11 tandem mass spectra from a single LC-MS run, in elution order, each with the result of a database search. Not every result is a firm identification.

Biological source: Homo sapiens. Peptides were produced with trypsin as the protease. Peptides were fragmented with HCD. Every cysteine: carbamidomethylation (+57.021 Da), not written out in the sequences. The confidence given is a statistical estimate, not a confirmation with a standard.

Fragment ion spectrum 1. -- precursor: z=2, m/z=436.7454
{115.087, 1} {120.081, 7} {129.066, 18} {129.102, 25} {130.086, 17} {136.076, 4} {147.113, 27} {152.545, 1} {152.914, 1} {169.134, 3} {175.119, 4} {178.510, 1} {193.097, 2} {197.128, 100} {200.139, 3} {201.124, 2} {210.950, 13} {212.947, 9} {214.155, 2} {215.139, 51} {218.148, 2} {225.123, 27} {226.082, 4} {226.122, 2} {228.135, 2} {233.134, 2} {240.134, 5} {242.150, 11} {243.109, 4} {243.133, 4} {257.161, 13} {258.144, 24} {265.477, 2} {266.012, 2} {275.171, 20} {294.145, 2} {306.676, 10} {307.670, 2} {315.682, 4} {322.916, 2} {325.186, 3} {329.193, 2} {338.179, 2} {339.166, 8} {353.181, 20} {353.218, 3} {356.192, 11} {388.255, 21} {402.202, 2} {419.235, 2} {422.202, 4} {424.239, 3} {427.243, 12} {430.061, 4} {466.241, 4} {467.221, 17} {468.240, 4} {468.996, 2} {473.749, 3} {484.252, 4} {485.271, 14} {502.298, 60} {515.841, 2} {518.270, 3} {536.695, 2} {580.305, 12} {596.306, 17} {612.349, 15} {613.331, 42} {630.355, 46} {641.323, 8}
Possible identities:
1) Q[+0.9840]IQNLQK: almost certain
Precursor error: -0.1 ppm; Share of listed intensity explained: 61%; Organism: Homo sapiens; Residues the ladder does not order: Q1-I2
Fragment assignments:
147.11 y1
275.17 y2
388.26 y3
502.30 y4
630.36 y5
315.68 y5²⁺
243.13 b2
129.10 y1-H2O
130.09 y1-NH3
257.16 y2-H2O
258.14 y2-NH3
485.27 y4-NH3
613.33 y5-NH3
225.12 b2-H2O
353.18 b3-H2O
467.22 b4-H2O
580.31 b5-H2O
215.14 a2
200.14 int(NL-CO)
214.16 int(IQ-CO)
228.14 int(NL)
242.15 int(IQ)
243.11 int(QN)
356.19 int(IQN)
484.25 int(QNLQ)

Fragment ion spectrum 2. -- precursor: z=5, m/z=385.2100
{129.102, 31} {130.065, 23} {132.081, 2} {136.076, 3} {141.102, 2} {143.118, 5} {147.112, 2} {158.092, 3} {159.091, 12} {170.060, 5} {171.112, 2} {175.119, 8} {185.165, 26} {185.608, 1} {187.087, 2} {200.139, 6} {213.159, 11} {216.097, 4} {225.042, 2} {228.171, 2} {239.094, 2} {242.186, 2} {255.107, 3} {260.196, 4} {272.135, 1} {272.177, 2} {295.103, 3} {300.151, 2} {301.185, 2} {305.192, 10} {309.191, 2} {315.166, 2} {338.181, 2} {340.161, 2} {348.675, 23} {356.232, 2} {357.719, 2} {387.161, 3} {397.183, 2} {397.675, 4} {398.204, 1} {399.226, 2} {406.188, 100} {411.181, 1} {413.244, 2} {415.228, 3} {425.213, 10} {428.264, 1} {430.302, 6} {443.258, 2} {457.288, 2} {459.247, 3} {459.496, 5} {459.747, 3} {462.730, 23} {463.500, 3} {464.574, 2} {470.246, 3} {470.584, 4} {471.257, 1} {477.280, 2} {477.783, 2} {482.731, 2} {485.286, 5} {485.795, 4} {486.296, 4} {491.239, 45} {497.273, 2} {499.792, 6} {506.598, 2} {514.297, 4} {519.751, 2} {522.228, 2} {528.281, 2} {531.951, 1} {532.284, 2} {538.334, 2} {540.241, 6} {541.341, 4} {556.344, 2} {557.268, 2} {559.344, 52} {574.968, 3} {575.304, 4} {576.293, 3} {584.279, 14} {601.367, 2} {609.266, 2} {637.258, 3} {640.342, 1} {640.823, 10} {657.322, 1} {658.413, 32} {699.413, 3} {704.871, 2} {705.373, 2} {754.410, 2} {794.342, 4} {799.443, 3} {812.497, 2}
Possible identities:
1) AKTNVKLWGIDRDSYR: almost certain
Precursor error: -1.8 ppm; Share of listed intensity explained: 53%; Organism: Homo sapiens; Residues the ladder does not order: A1-K2
Fragment assignments:
175.12 y1
338.18 y2
425.21 y3
540.24 y4
348.68 y5²⁺
406.19 y6²⁺
462.73 y7²⁺
491.24 y8²⁺
584.28 y9²⁺
640.82 y10²⁺
704.87 y11²⁺
470.25 y11³⁺
754.41 y12²⁺
574.97 y14³⁺
200.14 b2
301.19 b3
415.23 b4
514.30 b5
499.79 b9²⁺
158.09 y1-NH3
522.23 y4-H2O
340.16 y5-NH3²⁺
794.34 y6-NH3
397.18 y6-H2O²⁺
397.68 y6-NH3²⁺
482.73 y8-NH3²⁺
398.20 b4-NH3
497.27 b5-NH3
143.12 int(GI-CO)
171.11 int(GI)
216.10 int(TN)
228.17 int(VK)
242.19 int(KL)
272.14 int(DR)
315.17 int(TNV)
387.16 int(DRD)
428.26 int(KLW)
443.26 int(KTNV)
485.29 int(KLWG)
136.08 imm(Y)
159.09 imm(W)
470.58 y11³⁺ iso1
575.30 y14³⁺ iso1
705.37 y11²⁺ iso1

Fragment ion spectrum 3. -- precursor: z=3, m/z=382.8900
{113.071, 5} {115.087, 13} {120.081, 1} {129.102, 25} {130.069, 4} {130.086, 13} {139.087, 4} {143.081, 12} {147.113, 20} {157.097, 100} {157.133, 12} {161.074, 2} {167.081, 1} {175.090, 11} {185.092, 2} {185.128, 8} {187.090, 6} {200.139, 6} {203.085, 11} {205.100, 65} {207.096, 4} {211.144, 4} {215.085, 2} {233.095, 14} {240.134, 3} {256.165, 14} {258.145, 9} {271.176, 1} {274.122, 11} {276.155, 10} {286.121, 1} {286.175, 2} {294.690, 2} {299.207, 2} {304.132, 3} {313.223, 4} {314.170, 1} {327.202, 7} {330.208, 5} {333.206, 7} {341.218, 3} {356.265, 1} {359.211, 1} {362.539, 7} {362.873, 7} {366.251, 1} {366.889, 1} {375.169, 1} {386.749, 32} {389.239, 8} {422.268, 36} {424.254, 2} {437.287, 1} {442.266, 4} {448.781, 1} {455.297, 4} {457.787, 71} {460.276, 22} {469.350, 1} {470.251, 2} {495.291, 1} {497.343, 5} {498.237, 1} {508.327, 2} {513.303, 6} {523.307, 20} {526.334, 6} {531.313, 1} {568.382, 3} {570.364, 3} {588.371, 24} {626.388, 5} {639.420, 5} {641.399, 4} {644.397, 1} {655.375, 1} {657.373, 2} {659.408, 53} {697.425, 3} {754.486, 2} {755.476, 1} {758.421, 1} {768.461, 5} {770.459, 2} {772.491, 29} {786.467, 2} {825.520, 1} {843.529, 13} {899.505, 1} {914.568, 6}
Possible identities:
1) TMAALAKAIEK: almost certain
Precursor error: +0.3 ppm; Share of listed intensity explained: 73%; Organism: Homo sapiens; Residues the ladder does not order: none
Fragment assignments:
147.11 y1
276.16 y2
389.24 y3
460.28 y4
588.37 y5
294.69 y5²⁺
659.41 y6
330.21 y6²⁺
772.49 y7
386.75 y7²⁺
843.53 y8
422.27 y8²⁺
914.57 y9
457.79 y9²⁺
523.31 y10²⁺
233.10 b2
304.13 b3
375.17 b4
758.42 b8
129.10 y1-H2O
130.09 y1-NH3
258.15 y2-H2O
130.07 y2-NH3²⁺
442.27 y4-H2O
570.36 y5-H2O
286.18 y5-NH3²⁺
641.40 y6-H2O
754.49 y7-H2O
825.52 y8-H2O
448.78 y9-H2O²⁺
215.09 b2-H2O
286.12 b3-H2O
205.10 a2
115.09 int(AA-CO)
143.08 int(AA)
157.13 int(AL-CO)
175.09 int(MA-CO)
185.13 int(AL)
200.14 int(AK)
203.09 int(MA)
256.17 int(AAL)
271.18 int(AKA)
274.12 int(MAA)
313.22 int(LAK)
314.17 int(AIE)
327.20 int(AALA)

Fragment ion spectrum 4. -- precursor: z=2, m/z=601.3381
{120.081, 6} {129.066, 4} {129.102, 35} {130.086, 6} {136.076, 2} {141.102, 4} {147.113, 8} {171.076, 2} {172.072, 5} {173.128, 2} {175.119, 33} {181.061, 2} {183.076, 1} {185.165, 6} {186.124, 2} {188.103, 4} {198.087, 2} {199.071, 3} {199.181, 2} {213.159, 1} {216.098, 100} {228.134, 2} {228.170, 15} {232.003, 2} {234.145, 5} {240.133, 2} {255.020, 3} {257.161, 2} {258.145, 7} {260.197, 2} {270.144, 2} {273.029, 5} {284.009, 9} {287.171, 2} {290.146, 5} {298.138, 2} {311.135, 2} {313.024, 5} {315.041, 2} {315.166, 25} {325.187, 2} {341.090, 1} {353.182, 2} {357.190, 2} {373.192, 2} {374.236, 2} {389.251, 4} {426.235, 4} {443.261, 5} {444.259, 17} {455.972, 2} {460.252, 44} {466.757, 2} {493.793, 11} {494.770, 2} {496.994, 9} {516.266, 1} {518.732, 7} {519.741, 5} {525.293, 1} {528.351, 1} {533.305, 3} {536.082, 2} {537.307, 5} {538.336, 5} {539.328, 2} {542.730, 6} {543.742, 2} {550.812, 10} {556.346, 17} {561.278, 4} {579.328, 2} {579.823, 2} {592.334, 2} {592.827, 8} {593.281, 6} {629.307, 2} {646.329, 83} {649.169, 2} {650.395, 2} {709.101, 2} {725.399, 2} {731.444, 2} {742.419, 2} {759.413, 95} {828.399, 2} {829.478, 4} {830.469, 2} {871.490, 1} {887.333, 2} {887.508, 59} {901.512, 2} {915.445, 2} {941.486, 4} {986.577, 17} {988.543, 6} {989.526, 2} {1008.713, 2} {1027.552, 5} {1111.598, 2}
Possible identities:
1) TNVKLWGIDR: almost certain
Precursor error: +0.1 ppm; Share of listed intensity explained: 70%; Organism: Homo sapiens; Residues the ladder does not order: G7-I8
Fragment assignments:
175.12 y1
290.15 y2
460.25 y4
646.33 y5
759.41 y6
887.51 y7
444.26 y7²⁺
986.58 y8
493.79 y8²⁺
550.81 y9²⁺
216.10 b2
315.17 b3
443.26 b4
556.35 b5
742.42 b6
1027.55 b9
629.31 y5-NH3
198.09 b2-H2O
199.07 b2-NH3
298.14 b3-NH3
426.24 b4-NH3
538.34 b5-H2O
725.40 b6-NH3
188.10 a2
287.17 a3
528.35 a5
592.33 precursor-H2O²⁺
592.83 precursor-NH3²⁺
228.17 int(VK)
357.19 int(LWG)

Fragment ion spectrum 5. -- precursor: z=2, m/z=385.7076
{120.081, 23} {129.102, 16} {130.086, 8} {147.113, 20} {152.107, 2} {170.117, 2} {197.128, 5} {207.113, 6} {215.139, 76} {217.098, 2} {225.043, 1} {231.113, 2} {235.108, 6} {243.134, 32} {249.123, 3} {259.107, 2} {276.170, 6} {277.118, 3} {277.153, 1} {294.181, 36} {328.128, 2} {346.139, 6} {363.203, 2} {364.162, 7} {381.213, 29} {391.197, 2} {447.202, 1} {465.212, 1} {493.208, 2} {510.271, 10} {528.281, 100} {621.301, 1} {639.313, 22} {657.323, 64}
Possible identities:
1) LEFSFK: almost certain
Precursor error: -0.5 ppm; Share of listed intensity explained: 93%; Organism: Homo sapiens; Residues the ladder does not order: none
Fragment assignments:
147.11 y1
294.18 y2
381.21 y3
528.28 y4
657.32 y5
243.13 b2
129.10 y1-H2O
130.09 y1-NH3
276.17 y2-H2O
277.15 y2-NH3
363.20 y3-H2O
510.27 y4-H2O
639.31 y5-H2O
215.14 a2
207.11 int(FS-CO)
217.10 int(FS-H2O)
235.11 int(FS)
249.12 int(EF-CO)
259.11 int(EF-H2O)
277.12 int(EF)
120.08 imm(F)

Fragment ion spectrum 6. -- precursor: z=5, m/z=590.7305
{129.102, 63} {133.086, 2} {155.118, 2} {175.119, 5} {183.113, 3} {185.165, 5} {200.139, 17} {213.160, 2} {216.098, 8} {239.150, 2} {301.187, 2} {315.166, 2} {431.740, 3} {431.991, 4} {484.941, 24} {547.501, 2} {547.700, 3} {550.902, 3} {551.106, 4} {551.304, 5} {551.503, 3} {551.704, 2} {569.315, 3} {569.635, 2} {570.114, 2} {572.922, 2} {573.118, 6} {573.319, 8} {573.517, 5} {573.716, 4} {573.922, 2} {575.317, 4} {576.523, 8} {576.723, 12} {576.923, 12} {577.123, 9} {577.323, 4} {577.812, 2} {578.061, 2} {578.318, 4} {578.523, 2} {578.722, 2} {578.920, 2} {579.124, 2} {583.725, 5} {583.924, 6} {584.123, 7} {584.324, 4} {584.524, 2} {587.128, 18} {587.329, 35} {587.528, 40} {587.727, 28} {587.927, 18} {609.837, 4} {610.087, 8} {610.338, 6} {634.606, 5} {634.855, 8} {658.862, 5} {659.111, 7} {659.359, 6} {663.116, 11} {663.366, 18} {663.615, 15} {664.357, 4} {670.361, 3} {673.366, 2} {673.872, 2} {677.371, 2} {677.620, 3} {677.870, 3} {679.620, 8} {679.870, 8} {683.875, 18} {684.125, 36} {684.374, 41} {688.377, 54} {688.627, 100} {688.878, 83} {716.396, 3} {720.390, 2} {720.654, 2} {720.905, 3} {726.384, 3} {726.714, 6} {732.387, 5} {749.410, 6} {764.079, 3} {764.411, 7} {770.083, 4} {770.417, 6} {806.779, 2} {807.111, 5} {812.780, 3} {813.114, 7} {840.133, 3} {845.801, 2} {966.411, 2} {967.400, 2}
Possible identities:
1) AKTNVKLWGIDRDSYRRILMGSTLR: highly likely
Precursor error: +1.0 ppm; Share of listed intensity explained: 30%; Organism: Homo sapiens; Residues the ladder does not order: G9-D11, R12-D13, S14-L24
Fragment assignments:
175.12 y1
484.94 y12³⁺
575.32 y14³⁺
670.36 y17³⁺
732.39 y18³⁺
770.08 y19³⁺
812.78 y20³⁺
845.80 y21³⁺
550.90 y23⁵⁺
576.52 y24⁵⁺
200.14 b2
301.19 b3
749.41 b13²⁺
183.11 b2-NH3
587.13 precursor-H2O⁵⁺
587.33 precursor-NH3⁵⁺
551.11 y23⁵⁺ iso1
551.30 y23⁵⁺ iso2
551.50 y23⁵⁺ iso3
576.72 y24⁵⁺ iso1
576.92 y24⁵⁺ iso2
577.12 y24⁵⁺ iso3
587.53 precursor-NH3⁵⁺ iso1
587.73 precursor-NH3⁵⁺ iso2
587.93 precursor-NH3⁵⁺ iso3
770.42 y19³⁺ iso1
813.11 y20³⁺ iso1

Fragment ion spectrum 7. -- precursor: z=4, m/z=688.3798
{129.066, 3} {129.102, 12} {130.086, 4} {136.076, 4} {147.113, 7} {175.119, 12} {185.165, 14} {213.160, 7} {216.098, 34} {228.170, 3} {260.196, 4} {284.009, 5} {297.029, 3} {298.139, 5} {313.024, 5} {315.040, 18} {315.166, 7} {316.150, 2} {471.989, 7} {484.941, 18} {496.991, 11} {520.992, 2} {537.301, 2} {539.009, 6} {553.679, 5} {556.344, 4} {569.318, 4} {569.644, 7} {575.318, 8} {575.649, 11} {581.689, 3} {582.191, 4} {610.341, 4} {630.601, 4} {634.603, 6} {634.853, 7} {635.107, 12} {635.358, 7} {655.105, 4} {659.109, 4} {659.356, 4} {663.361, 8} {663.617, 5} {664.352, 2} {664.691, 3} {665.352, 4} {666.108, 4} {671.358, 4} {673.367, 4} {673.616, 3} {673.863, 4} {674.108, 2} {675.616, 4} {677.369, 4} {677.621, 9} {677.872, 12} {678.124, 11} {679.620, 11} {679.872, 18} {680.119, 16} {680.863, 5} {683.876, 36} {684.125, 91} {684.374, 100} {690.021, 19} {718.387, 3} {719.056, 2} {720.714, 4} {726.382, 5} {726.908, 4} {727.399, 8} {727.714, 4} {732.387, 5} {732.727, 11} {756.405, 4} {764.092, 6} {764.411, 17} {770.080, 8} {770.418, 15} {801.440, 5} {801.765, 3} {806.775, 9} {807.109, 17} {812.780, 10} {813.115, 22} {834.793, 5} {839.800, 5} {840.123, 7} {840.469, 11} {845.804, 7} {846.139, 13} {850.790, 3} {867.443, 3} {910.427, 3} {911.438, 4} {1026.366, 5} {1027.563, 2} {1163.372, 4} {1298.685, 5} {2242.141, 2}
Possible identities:
1) TNVKLWGIDRDSYRRILMGSTLR: highly likely
Precursor error: +3.3 ppm; Share of listed intensity explained: 51%; Organism: Homo sapiens; Residues the ladder does not order: T1-N2, W6-D9, R10-D11, S12-L22
Fragment assignments:
175.12 y1
726.91 y12²⁺
484.94 y12³⁺
575.32 y14³⁺
732.39 y18³⁺
770.08 y19³⁺
812.78 y20³⁺
845.80 y21³⁺
634.60 y21⁴⁺
216.10 b2
315.17 b3
556.34 b5
1027.56 b9
1298.69 b11
298.14 b3-NH3
683.88 precursor-H2O⁴⁺
684.13 precursor-NH3⁴⁺
136.08 imm(Y)
575.65 y14³⁺ iso1
634.85 y21⁴⁺ iso1
635.11 y21⁴⁺ iso2
635.36 y21⁴⁺ iso3
684.37 precursor-NH3⁴⁺ iso1
732.73 y18³⁺ iso1
770.42 y19³⁺ iso1
813.12 y20³⁺ iso1
846.14 y21³⁺ iso1

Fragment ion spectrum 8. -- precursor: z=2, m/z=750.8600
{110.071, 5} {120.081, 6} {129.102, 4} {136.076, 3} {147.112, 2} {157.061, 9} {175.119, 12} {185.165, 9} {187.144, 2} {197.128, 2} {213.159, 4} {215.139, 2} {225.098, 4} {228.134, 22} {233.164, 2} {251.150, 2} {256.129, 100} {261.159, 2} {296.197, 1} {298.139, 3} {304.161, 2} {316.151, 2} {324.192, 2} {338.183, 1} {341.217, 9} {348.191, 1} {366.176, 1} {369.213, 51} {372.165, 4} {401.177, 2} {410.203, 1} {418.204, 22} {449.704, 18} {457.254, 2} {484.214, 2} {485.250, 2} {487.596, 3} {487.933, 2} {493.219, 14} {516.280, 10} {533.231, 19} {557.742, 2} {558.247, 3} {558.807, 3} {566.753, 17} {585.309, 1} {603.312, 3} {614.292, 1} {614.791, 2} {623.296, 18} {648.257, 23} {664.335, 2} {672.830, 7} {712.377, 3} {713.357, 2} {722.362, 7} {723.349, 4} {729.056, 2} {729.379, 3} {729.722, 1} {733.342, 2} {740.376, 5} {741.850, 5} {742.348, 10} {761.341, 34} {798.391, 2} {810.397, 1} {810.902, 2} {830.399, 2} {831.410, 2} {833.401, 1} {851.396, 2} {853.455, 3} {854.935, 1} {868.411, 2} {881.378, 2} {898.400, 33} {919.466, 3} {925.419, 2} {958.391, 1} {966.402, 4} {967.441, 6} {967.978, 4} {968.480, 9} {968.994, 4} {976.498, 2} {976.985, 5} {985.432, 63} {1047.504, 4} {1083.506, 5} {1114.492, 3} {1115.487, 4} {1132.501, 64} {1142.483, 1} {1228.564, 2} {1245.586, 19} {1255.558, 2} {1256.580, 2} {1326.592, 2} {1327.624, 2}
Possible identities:
1) [+42.0106]-NVLFSHLDDNER: almost certain
Precursor error: +3.3 ppm; Share of listed intensity explained: 87%; Organism: Homo sapiens; Residues the ladder does not order: none
Fragment assignments:
175.12 y1
304.16 y2
418.20 y3
533.23 y4
648.26 y5
761.34 y6
898.40 y7
449.70 y7²⁺
985.43 y8
493.22 y8²⁺
1132.50 y9
566.75 y9²⁺
1245.59 y10
623.30 y10²⁺
672.83 y11²⁺
157.06 b1
256.13 b2
369.21 b3
516.28 b4
603.31 b5
740.38 b6
853.46 b7
968.48 b8
1083.51 b9
1326.59 b11
401.18 y3-NH3
372.17 y6-H2O²⁺
881.38 y7-NH3
484.21 y8-H2O²⁺
1114.49 y9-H2O
557.74 y9-H2O²⁺
1228.56 y10-NH3
614.29 y10-H2O²⁺
1327.62 y11-NH3
722.36 b6-H2O
723.35 b6-NH3
228.13 a2
341.22 a3
712.38 a6
741.85 precursor-H2O²⁺
742.35 precursor-NH3²⁺
185.17 int(VL-CO)
213.16 int(VL)
225.10 int(SH)
233.16 int(LF-CO)
251.15 int(HL)
261.16 int(LF)
338.18 int(SHL)
348.19 int(LFS)
366.18 int(HLD)
485.25 int(LFSH)
110.07 imm(H)
120.08 imm(F)
558.25 y9-H2O²⁺ iso1
614.79 y10-H2O²⁺ iso1
1115.49 y9-H2O iso1

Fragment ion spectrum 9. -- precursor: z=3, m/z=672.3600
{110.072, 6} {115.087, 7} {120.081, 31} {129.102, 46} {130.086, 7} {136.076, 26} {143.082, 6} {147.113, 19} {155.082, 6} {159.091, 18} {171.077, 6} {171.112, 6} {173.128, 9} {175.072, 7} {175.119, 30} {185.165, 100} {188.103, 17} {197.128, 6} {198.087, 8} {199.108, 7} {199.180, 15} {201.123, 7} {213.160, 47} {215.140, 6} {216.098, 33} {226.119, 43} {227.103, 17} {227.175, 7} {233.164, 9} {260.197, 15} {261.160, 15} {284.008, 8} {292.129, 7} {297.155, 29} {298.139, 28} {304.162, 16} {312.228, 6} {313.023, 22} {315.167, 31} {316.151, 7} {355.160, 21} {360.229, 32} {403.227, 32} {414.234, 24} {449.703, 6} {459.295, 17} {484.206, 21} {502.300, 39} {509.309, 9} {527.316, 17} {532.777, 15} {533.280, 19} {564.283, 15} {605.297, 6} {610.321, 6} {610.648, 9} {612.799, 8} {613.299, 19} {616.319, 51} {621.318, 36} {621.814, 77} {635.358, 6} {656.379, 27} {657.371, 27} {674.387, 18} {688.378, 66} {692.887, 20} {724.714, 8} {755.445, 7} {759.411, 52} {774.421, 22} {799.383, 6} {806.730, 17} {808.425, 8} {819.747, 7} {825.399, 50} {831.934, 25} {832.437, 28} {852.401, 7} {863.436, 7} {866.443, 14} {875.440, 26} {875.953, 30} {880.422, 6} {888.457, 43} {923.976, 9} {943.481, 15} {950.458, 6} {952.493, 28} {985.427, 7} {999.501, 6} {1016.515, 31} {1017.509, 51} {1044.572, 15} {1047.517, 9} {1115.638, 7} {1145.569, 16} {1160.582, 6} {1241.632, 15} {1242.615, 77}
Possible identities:
1) NTVVLFVPQ[+0.9840]QEAWVVER: more likely than not
2) NTVVLFVPQQ[+0.9840]EAWVVER: less likely
3) NTVVLFVPQQEAWVVER isolated at M+1: less likely
Organism: Homo sapiens
Fragment assignments, taking the likeliest candidate:
175.12 y1
304.16 y2
403.23 y3
502.30 y4
688.38 y5
759.41 y6
888.46 y7
1016.52 y8
1145.57 y9
1242.62 y10
621.81 y10²⁺
216.10 b2
315.17 b3
414.23 b4
527.32 b5
674.39 b6
999.50 y8-NH3
564.28 y9-H2O²⁺
612.80 y10-H2O²⁺
613.30 y10-NH3²⁺
198.09 b2-H2O
297.16 b3-H2O
298.14 b3-NH3
509.31 b5-H2O
656.38 b6-H2O
755.45 b7-H2O
188.10 a2
173.13 int(TV-CO)
185.17 int(VL-CO)
197.13 int(VP)
199.11 int(PQ[+0.9840]-CO)
201.12 int(TV)
213.16 int(VL)
227.10 int(PQ[+0.9840])
233.16 int(LF-CO)
261.16 int(LF)
312.23 int(VVL)
355.16 int(PQ[+0.9840]Q)
360.23 int(VLF)
459.30 int(VVLF)
484.21 int(PQ[+0.9840]QE)
120.08 imm(F)
159.09 imm(W)

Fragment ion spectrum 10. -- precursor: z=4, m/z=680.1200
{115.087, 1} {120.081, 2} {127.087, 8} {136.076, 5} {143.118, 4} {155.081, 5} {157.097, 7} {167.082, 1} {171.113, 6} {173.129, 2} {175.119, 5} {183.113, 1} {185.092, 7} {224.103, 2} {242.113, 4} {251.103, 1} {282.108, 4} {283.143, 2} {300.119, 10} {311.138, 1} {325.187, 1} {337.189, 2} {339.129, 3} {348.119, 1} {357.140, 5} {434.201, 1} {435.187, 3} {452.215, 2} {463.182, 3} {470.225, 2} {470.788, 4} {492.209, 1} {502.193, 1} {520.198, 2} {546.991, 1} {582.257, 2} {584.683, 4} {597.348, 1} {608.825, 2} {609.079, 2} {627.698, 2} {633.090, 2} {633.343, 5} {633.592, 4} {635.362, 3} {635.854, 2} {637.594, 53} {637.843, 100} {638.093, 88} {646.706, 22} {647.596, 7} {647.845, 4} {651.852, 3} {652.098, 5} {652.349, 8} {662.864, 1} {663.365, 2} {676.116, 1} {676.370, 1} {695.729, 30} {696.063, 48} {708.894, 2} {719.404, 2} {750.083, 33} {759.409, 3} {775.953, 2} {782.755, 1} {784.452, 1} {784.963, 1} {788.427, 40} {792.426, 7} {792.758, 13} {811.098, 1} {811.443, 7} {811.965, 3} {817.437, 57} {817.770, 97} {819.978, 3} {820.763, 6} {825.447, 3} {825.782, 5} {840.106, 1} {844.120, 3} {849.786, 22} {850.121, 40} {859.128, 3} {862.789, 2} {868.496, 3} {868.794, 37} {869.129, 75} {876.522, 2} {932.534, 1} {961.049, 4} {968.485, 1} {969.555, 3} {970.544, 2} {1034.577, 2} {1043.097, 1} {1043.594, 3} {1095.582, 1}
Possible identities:
1) LGPSDYFGEIALLMNRPRAATVVAR: almost certain
Precursor error: +1.0 ppm; Share of listed intensity explained: 83%; Organism: Homo sapiens; Residues the ladder does not order: A11-R16, P17-A24
Fragment assignments:
175.12 y1
470.79 y9²⁺
819.98 y15²⁺
546.99 y15³⁺
876.52 y16²⁺
584.68 y16³⁺
627.70 y17³⁺
969.56 y18²⁺
646.71 y18³⁺
1043.10 y19²⁺
695.73 y19³⁺
750.08 y20³⁺
788.43 y21³⁺
817.44 y22³⁺
849.79 y23³⁺
637.59 y23⁴⁺
868.79 y24³⁺
171.11 b2
470.23 b5
597.35 y11-NH3²⁺
662.86 y12-NH3²⁺
719.40 y13-NH3²⁺
775.95 y14-NH3²⁺
932.53 y17-NH3²⁺
961.05 y18-NH3²⁺
1034.58 y19-NH3²⁺
337.19 b4-H2O
452.22 b5-H2O
143.12 a2
224.10 int(GPS-H2O)
242.11 int(GPS)
282.11 int(PSD-H2O)
300.12 int(PSD)
357.14 int(GPSD)
463.18 int(PSDY)
120.08 imm(F)
136.08 imm(Y)
637.84 y23⁴⁺ iso1
638.09 y23⁴⁺ iso2
663.37 y12-NH3²⁺ iso1
696.06 y19³⁺ iso1
817.77 y22³⁺ iso1
850.12 y23³⁺ iso1
869.13 y24³⁺ iso1
1043.59 y19²⁺ iso1

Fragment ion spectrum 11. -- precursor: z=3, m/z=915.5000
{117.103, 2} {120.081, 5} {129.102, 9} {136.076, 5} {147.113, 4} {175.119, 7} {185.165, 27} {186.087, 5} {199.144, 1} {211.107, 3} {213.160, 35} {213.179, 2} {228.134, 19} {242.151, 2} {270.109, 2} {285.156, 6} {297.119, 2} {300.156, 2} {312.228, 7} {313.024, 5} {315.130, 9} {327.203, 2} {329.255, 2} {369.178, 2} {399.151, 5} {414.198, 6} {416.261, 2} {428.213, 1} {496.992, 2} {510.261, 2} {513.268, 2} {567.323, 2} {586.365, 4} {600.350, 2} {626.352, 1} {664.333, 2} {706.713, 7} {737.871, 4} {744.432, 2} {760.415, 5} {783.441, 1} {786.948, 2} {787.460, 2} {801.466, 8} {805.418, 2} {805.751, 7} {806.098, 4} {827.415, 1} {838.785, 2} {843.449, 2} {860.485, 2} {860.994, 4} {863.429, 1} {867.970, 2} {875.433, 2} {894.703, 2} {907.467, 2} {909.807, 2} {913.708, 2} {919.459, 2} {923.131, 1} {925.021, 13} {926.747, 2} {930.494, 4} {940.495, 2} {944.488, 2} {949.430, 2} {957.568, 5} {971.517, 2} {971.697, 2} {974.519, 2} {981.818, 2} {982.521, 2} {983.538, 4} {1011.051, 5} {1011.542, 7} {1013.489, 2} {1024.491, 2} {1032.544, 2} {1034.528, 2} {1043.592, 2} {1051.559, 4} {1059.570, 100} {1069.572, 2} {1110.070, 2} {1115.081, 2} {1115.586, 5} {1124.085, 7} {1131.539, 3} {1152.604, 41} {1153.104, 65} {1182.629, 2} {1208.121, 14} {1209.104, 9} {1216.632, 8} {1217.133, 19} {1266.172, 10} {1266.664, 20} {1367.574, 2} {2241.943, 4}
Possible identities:
1) IVVQGEPGDEFFIILEGSAAVLQRR isolated at M+1: highly likely
Share of listed intensity explained: 72%; Organism: Homo sapiens; Residues the ladder does not order: I1-V2, F11-I14, L15-E16, G17-R24
Fragment assignments:
175.12 y1
957.57 y9
600.35 y11²⁺
860.49 y15²⁺
925.02 y16²⁺
982.52 y17²⁺
1011.05 y18²⁺
1059.57 y19²⁺
1124.09 y20²⁺
1152.60 y21²⁺
1216.63 y22²⁺
1266.17 y23²⁺
213.16 b2
312.23 b3
626.35 b6
1024.49 b10
1069.57 y10-NH3
1115.08 y20-H2O²⁺
1115.59 y20-NH3²⁺
1208.12 y22-NH3²⁺
185.17 a2
186.09 int(QG)
199.14 int(VV)
228.13 int(VQ)
242.15 int(LQ)
270.11 int(PGD)
285.16 int(VQG)
297.12 int(QGE-H2O)
300.16 int(LEG)
315.13 int(QGE)
327.20 int(VVQ)
399.15 int(EPGD)
414.20 int(VQGE)
120.08 imm(F)
860.99 y15²⁺ iso1
1153.10 y21²⁺ iso1
1217.13 y22²⁺ iso1
1266.66 y23²⁺ iso1